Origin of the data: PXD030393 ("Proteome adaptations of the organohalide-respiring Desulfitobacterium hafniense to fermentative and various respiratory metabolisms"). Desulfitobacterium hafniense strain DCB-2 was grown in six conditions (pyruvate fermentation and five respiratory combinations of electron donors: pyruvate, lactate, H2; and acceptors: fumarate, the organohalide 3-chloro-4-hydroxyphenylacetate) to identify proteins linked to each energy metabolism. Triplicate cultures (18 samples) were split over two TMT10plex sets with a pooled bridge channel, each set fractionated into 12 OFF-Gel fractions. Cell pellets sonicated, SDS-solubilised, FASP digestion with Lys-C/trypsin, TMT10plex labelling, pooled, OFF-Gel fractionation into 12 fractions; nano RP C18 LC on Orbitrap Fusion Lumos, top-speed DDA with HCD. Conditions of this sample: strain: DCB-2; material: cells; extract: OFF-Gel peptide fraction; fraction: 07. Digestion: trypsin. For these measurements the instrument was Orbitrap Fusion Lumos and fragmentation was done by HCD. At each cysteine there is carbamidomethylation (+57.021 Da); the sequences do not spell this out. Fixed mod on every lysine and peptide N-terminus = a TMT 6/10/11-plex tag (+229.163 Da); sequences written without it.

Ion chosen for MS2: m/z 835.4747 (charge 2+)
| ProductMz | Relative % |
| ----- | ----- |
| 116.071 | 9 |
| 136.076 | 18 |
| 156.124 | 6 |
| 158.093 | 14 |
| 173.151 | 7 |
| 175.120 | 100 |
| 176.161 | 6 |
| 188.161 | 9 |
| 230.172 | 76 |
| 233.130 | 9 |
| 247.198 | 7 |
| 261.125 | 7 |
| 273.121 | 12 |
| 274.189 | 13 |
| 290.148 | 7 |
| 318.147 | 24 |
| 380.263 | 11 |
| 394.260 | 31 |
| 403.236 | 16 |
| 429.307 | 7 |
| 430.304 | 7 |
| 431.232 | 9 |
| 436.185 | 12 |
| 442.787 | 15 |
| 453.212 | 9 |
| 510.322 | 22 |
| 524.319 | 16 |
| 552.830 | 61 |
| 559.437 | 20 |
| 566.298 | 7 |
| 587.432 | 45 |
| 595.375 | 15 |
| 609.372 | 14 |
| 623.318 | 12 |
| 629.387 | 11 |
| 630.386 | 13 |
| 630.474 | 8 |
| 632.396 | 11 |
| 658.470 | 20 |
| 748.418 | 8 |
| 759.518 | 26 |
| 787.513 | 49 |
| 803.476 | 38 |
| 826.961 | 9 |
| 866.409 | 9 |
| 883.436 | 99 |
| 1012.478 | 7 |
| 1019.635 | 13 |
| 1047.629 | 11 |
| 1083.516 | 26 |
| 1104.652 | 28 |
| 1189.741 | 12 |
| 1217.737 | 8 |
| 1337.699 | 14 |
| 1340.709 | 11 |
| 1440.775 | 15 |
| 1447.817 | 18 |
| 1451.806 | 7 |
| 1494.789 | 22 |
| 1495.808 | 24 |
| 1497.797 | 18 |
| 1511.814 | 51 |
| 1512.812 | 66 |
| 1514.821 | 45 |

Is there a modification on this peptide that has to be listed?
Negative.

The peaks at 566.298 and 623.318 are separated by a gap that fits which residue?
Observed difference: 57.020. Matching residue: glycine (G). Residue mass: 57.021.

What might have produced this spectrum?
{"KAEPYGIYDR": "near certain"}

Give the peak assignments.
imm(Y)	136.076
y(1)-NH3	158.093
y(1)	175.120
whole tag	230.172
internal PY-CO	233.130
internal PY	261.125
y(2)-NH3	273.121
y(2)	290.148
internal PYG	318.147
internal PYGI	431.232
y(3)-NH3	436.185
y(3)	453.212
b(5)++	524.319
b(6)++	552.830
a(1)	559.437
y(4)	566.298
b(1)	587.432
b(7)++	609.372
y(5)	623.318
a(2)	630.474
b(2)	658.470
b(9)++	748.418
a(3)	759.518
b(3)	787.513
prec-NH3++	826.961
y(7)-NH3	866.409
y(7)	883.436
y(8)	1012.478
a(5)	1019.635
b(5)	1047.629
y(9)	1083.516
b(6)	1104.652
a(7)	1189.741
b(7)	1217.737

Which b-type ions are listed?
b1, b2, b3, b5, b6, b7 and b9.

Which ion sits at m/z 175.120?
The signal at m/z 175.120 is annotated y(1): the last residue (R), charge 1+.

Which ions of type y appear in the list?
y1, y2, y3, y4, y5, y7, y8 and y9.